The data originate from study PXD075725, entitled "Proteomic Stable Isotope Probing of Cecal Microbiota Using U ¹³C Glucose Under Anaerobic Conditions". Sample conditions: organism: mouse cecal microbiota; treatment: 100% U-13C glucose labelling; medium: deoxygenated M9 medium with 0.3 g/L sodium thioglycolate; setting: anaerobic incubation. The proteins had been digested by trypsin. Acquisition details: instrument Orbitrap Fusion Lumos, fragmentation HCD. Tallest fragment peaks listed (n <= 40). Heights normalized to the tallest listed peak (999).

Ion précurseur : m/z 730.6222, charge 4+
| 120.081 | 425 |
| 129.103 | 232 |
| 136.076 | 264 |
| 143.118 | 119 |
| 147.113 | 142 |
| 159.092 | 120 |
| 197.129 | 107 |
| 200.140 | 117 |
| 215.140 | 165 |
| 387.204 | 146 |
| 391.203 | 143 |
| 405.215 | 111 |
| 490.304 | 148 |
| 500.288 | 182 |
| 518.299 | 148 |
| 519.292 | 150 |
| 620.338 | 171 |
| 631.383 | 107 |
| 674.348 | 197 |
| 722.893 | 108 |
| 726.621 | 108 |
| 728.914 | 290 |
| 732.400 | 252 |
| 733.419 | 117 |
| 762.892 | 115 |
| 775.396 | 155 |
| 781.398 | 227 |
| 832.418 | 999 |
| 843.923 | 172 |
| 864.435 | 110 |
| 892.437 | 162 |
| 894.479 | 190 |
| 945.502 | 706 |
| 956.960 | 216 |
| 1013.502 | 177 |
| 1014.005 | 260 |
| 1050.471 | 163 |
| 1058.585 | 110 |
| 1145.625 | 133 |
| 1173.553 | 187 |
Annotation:
m/z 147.113: y1 +K
m/z 892.437: y14(2+)
m/z 956.960: y15(2+) +E
m/z 1013.502: y16(2+) +L
m/z 781.398: b7
m/z 391.203: b7(2+)
m/z 894.479: b8 +L
m/z 129.103: y1-18
m/z 120.081: imm F
m/z 136.076: imm Y
m/z 1014.005: y16(2+) M+1
Rank 1: RPQEAQALLEEAIKEMPENREFYK (confidence 0.60)
Observed mass: 2918.460 Da